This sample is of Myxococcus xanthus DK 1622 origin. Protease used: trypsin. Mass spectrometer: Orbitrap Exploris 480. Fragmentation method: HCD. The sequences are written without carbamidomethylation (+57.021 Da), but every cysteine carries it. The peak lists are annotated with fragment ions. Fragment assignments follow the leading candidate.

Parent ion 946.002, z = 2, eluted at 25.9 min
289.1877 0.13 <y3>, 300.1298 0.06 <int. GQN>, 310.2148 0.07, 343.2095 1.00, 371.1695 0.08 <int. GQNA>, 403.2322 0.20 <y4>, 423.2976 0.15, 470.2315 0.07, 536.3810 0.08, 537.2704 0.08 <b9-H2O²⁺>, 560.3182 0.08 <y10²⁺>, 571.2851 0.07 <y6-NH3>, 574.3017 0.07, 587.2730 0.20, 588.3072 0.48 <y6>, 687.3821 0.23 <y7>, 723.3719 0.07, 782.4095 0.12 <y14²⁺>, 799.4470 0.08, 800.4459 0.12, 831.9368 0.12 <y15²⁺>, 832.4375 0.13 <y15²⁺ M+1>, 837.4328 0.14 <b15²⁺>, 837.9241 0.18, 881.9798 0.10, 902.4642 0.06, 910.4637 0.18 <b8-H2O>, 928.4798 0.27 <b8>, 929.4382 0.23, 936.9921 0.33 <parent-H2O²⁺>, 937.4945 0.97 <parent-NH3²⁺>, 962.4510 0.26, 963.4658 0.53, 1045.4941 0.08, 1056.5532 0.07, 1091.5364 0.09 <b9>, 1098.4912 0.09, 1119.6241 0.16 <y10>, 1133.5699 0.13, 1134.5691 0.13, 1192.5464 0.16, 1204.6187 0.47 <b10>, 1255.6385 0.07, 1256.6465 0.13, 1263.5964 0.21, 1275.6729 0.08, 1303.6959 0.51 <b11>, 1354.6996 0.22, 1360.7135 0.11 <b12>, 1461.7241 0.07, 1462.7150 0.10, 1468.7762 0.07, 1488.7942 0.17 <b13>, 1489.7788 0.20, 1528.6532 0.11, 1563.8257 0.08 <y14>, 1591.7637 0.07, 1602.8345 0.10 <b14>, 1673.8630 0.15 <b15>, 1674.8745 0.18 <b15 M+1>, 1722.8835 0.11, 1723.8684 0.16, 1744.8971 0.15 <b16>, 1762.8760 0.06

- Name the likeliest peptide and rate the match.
    EVVSELDRYIVGQNAAK [0.99]